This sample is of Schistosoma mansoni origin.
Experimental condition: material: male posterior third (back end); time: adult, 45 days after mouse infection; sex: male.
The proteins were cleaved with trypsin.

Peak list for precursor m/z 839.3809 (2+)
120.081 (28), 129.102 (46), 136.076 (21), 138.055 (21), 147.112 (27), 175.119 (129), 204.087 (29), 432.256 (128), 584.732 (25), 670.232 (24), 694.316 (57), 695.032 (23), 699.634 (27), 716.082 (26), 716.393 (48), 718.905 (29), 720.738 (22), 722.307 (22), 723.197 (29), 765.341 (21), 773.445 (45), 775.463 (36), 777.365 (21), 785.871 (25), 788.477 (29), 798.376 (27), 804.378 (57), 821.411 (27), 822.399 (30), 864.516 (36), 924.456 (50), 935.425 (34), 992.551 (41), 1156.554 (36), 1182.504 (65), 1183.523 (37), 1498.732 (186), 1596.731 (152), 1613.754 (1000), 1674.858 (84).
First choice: DRGETYM(ox)VYDKER 0.90
Modified residues: oxidation on M7 | Formula: C70H108N20O26S | Calculated mass: 1676.7464 Da | Share of listed intensity explained: 22% | Bond coverage: 3 of 12 | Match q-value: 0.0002 | Neutral mass: 1676.747 Da | Order not fixed by the main ion series: D1-Y6, M7-D10, K11-E12
Peak assignments:
  136.076 Y immonium
  175.119 y1
  432.256 y3
  694.316 a6
  722.307 b6
  1182.504 b10-CH4SO
  1498.732 y12-CH4SO